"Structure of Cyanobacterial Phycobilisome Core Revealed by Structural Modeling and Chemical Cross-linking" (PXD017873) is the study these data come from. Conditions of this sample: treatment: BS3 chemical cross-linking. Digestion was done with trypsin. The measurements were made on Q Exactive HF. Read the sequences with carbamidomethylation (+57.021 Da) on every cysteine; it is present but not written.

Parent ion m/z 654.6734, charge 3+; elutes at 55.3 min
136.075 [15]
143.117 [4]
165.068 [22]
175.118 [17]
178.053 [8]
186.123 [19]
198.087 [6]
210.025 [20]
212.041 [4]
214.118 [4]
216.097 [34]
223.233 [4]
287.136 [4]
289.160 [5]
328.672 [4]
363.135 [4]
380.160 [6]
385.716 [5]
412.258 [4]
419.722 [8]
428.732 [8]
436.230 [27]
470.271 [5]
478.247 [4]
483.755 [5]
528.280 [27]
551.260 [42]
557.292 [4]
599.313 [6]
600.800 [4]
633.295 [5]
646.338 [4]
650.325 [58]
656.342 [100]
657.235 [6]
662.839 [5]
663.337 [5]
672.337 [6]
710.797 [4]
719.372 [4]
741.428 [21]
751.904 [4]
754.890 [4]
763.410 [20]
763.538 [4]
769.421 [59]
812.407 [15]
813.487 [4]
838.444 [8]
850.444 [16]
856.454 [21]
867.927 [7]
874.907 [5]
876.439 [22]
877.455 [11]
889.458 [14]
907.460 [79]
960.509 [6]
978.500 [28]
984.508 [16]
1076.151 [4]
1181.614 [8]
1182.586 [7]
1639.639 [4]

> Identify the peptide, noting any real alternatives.
RVVDEGISQAGSLVDFNR
Posterior probability: 99%

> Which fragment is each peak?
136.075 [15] unassigned
143.117 [4] unassigned
165.068 [22] unassigned
175.118 [17] y1
178.053 [8] unassigned
186.123 [19] unassigned
198.087 [6] internal SQ-H2O
210.025 [20] unassigned
212.041 [4] unassigned
214.118 [4] unassigned
216.097 [34] internal SQ
223.233 [4] unassigned
287.136 [4] internal SQA
289.160 [5] y2
328.672 [4] b6^2
363.135 [4] unassigned
380.160 [6] unassigned
385.716 [5] unassigned
412.258 [4] unassigned
419.722 [8] b8-H2O^2
428.732 [8] b8^2
436.230 [27] y3
470.271 [5] b4
478.247 [4] unassigned
483.755 [5] b9-H2O^2
528.280 [27] b10^2
551.260 [42] y4
557.292 [4] unassigned
599.313 [6] b5
600.800 [4] unassigned
633.295 [5] y5-NH3
646.338 [4] unassigned
650.325 [58] y5
656.342 [100] b6
657.235 [6] unassigned
662.839 [5] unassigned
663.337 [5] unassigned
672.337 [6] unassigned
710.797 [4] unassigned
719.372 [4] unassigned
741.428 [21] a7
751.904 [4] unassigned
754.890 [4] b15-H2O^2
763.410 [20] y6
763.538 [4] unassigned
769.421 [59] b7
812.407 [15] unassigned
813.487 [4] unassigned
838.444 [8] b8-H2O
850.444 [16] y7
856.454 [21] b8
867.927 [7] unassigned
874.907 [5] unassigned
876.439 [22] unassigned
877.455 [11] unassigned
889.458 [14] y8-H2O
907.460 [79] y8
960.509 [6] unassigned
978.500 [28] y9
984.508 [16] b9
1076.151 [4] unassigned
1181.614 [8] unassigned
1182.586 [7] b12-NH3
1639.639 [4] unassigned

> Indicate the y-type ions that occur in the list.
y1, y2, y3, y4, y5, y6, y7, y8 and y9.

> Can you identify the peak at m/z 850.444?
m/z 850.444 is identified as y7, representing the last 7 residues (SLVDFNR), charge 1+.